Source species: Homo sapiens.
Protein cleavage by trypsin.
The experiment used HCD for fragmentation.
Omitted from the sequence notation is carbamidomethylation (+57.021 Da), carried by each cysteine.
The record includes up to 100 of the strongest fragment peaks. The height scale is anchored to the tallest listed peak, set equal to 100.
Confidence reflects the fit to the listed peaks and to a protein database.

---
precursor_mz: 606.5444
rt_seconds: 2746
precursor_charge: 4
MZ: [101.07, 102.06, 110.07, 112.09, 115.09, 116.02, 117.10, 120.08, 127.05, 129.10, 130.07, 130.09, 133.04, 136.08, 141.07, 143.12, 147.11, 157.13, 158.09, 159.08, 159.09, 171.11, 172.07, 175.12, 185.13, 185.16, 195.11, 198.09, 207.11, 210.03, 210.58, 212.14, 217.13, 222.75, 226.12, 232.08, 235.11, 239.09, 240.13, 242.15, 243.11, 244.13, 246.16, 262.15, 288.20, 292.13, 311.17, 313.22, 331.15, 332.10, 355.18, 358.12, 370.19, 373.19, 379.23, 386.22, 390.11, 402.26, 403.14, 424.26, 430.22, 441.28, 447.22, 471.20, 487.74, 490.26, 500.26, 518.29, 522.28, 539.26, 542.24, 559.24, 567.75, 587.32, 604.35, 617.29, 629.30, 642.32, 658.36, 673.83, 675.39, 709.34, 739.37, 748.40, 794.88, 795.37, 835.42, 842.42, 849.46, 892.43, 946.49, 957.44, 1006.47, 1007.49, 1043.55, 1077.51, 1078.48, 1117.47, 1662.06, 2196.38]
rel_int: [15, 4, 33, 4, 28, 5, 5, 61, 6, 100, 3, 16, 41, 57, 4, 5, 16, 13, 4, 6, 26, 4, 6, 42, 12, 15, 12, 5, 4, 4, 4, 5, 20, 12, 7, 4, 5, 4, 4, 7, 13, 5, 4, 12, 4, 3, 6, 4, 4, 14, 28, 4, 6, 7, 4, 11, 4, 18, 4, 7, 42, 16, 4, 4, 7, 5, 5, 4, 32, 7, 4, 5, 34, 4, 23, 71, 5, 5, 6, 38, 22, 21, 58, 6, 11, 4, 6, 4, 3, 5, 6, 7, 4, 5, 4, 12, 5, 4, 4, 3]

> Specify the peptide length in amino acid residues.
The peptide is 21 residues long.

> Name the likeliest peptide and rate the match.
KALQYACGNALVCDNVEDARR [very high]

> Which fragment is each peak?
y(10)++ 617.29
imm(Y) 136.08
y(1) 175.12
y(7)++ 430.22
imm(C(cam)) 133.04
y(11)++ 673.83
y(9)++ 567.75
b(5) 604.35
b(6) 675.39
y(12)++ 709.34
y(3) 402.26
b(4) 441.28
imm(Q) 101.07
internal CGN 332.10
internal GNA 243.11
b(10) 1077.51
y(14)++ 794.88
internal LVC 373.19
y(8)++ 487.74
y(8)-NH3 957.44
b(4)-NH3 424.26
b(10)++ 539.26
b(6)-NH3 658.36
b(7) 835.42
b(8) 892.43
b(4)-H2O++ 212.14
y(4)-NH3 500.26
y(9)-NH3++ 559.24
y(5)-NH3 629.30
imm(E) 102.06
b(5)-NH3 587.32
internal CDN 390.11
y(9)-NH3 1117.47
b(9) 1006.47
y(7)-NH3 842.42
imm(R-NH3) 112.09
b(3) 313.22
internal ACGN 403.14
y(1)-NH3 158.09

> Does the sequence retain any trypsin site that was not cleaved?
2 missed, following K1 and R20.